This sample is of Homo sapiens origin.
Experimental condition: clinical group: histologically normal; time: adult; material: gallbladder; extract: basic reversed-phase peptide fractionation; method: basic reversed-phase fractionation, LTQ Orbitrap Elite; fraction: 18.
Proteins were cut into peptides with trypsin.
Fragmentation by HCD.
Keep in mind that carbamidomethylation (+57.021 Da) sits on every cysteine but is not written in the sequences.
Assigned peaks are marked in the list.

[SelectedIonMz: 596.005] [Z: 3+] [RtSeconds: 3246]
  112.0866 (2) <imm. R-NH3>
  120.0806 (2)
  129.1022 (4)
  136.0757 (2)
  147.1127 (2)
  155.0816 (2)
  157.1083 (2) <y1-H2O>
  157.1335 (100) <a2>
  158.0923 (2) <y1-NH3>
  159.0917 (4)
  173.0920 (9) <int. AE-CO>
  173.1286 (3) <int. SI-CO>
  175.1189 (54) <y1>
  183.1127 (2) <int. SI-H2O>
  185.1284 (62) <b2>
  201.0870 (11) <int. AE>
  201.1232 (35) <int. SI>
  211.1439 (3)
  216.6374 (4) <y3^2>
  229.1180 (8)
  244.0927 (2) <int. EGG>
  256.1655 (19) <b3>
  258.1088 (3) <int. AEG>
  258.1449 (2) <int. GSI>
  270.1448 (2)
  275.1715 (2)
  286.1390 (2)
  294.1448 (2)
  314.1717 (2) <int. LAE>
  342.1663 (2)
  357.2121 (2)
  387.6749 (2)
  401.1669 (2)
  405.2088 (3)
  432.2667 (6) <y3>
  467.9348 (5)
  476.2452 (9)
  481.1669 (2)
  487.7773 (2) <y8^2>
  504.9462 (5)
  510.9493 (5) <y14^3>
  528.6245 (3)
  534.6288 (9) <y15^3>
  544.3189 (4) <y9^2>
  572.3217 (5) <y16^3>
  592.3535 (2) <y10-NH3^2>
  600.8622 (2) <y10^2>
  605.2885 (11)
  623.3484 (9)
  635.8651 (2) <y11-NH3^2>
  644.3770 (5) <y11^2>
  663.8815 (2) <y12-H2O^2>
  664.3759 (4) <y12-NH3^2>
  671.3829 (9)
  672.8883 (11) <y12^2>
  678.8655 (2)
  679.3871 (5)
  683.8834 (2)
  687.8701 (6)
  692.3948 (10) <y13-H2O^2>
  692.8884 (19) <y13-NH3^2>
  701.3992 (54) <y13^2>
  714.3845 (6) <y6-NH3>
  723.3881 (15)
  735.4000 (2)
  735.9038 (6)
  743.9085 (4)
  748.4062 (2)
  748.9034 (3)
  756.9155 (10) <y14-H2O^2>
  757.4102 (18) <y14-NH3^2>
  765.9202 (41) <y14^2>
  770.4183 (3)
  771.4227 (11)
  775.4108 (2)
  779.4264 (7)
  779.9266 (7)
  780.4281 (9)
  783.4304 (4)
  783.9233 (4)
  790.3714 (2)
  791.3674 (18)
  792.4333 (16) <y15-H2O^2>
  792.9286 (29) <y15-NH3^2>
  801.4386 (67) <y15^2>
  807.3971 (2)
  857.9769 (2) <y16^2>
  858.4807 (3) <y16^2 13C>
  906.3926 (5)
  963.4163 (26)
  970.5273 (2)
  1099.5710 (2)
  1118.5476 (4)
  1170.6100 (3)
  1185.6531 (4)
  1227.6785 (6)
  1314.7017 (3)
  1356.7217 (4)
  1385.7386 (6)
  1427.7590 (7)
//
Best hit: ALAEGGSILSRVAETRR (99%)
Intensity explained: 69%
Backbone bonds with an ion: 11 of 16
Precursor neutral mass: 1784.993 Da